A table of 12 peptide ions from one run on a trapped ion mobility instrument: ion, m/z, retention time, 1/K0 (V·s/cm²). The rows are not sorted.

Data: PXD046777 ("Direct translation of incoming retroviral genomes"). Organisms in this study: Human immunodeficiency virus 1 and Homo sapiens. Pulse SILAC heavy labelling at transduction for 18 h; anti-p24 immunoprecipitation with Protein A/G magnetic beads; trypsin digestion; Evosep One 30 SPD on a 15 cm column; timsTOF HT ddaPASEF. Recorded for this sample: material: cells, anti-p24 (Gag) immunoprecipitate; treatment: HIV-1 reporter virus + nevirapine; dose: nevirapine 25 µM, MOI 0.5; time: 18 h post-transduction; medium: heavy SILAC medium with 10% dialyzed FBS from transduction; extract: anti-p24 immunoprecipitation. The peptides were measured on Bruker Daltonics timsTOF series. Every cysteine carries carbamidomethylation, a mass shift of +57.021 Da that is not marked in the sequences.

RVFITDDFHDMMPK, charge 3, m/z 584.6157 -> 1/K0 0.919, RT 25.0 min
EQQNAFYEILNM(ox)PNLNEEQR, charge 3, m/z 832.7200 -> 1/K0 0.967, RT 31.7 min
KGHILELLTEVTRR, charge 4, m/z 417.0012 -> 1/K0 0.743, RT 23.6 min
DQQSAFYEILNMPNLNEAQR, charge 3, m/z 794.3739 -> 1/K0 0.920, RT 37.4 min
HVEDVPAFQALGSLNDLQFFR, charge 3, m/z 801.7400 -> 1/K0 0.950, RT 39.2 min
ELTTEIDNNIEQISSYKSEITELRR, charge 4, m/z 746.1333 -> 1/K0 0.989, RT 28.1 min
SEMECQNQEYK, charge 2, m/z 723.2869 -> 1/K0 0.948, RT 5.3 min
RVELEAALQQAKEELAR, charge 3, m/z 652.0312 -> 1/K0 0.978, RT 27.3 min
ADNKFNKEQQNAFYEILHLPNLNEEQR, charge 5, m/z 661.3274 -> 1/K0 0.894, RT 31.2 min
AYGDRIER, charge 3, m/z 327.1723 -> 1/K0 0.685, RT 4.9 min
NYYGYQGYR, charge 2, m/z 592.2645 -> 1/K0 0.888, RT 11.7 min
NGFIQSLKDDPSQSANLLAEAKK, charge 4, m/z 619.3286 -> 1/K0 0.921, RT 24.0 min